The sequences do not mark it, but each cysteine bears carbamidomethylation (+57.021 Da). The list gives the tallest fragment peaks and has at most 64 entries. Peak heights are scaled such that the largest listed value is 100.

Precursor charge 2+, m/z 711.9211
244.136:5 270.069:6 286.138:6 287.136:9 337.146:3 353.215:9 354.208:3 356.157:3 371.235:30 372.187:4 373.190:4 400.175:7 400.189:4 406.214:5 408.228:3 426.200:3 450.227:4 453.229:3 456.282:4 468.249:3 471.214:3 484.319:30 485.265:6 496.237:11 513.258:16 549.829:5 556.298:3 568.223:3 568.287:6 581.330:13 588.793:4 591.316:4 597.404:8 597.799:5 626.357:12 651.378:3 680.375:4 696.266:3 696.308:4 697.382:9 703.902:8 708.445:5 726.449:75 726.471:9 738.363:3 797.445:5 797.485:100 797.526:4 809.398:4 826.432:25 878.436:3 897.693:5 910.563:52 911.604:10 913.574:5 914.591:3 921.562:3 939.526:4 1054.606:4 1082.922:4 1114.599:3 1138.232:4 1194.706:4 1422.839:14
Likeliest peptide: LDGNLLAQ(deam)ILPVR
Match probability: 99%
Runners-up: none found
Modifications: deamidation on Q8
Formula: C64H111N17O19
Share of listed intensity explained: 65%
Backbone bonds with an ion: 9 of 12
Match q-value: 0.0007
Neutral mass: 1421.828 Da
Residues whose order the peaks leave open: L1-D2, P11-R13
Assignments: 286.138 is b3, 354.208 is y3-NH3, 371.235 is y3, 372.187 is a4, 400.189 is b4, 484.319 is y4, 485.265 is a5, 496.237 is b5-NH3, 513.258 is b5, 597.404 is y5, 626.357 is b6, 680.375 is b7-NH3, 697.382 is b7, 726.449 is y6, 797.485 is y7, 809.398 is b8-NH3, 826.432 is b8, 910.563 is y8, 939.526 is b9, 1194.706 is y11

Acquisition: This sample is of Caulobacter vibrioides NA1000 origin. Sample details: strain: NA1000; medium: PYE. Proteolysis was carried out with trypsin. Mass spectrometer used: timsTOF Pro.